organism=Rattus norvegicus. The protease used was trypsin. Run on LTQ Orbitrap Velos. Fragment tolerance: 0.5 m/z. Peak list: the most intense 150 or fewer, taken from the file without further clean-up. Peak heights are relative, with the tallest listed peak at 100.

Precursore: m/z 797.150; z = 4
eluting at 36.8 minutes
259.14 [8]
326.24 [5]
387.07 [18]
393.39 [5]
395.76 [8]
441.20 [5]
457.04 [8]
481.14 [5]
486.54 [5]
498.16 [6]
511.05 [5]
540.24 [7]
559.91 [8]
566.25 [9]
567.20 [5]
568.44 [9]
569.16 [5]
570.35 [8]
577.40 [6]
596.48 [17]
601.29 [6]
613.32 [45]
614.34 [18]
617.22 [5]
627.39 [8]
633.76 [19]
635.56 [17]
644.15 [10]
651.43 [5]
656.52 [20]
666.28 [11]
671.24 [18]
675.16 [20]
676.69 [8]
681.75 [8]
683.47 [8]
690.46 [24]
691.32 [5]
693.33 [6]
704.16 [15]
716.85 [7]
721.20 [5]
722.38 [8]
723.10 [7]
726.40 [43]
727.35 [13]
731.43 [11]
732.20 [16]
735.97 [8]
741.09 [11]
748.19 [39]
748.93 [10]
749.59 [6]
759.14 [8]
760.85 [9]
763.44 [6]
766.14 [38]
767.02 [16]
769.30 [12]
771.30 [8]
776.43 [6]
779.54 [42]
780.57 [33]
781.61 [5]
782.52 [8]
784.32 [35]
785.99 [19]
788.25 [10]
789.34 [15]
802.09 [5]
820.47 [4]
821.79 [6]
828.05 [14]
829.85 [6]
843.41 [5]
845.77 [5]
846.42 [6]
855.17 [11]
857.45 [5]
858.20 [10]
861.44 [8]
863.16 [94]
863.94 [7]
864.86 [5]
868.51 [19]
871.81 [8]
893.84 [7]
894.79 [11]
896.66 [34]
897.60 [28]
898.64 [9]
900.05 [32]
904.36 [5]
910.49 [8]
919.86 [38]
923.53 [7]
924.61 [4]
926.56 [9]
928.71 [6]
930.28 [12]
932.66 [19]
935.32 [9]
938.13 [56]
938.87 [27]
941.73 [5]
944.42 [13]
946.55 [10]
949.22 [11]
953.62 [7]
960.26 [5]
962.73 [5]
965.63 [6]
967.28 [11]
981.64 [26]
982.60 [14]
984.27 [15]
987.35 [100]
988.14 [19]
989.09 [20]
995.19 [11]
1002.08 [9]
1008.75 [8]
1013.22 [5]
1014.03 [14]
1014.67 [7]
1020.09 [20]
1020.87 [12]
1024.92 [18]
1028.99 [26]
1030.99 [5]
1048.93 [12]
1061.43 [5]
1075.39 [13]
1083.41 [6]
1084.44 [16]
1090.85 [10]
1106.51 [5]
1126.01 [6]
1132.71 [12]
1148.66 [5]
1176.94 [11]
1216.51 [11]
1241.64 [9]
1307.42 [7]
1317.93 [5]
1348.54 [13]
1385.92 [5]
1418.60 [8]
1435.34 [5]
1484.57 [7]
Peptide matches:
* KLNFNSEGEAEELMVDNWRPAQPLKNR | 99%
Formula: C138H217N41O44S; Monoisotopic mass: 3184.5724 Da; Explained intensity: 23%; Bond coverage: 15 of 26; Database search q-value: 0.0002; Protein match: Carbonic anhydrase 2 (Ca2, P27139); Location: 227-253
Peak assignments:
ion	m/z
y15³⁺	613.32
b5	617.22
y5	627.39
y16³⁺	656.52
y11²⁺	690.46
b13²⁺	731.43
y12²⁺	748.19
y19³⁺	766.14
b15²⁺	846.42
y14²⁺	863.16
y15²⁺	919.86
y8	923.53
y8 isotope	924.61
y24³⁺	944.42
y16²⁺	984.27
y26³⁺	1020.09
y17²⁺	1048.93
y18²⁺	1084.44
y19²⁺	1148.66
y20²⁺	1176.94
y21²⁺	1241.64
b12	1348.54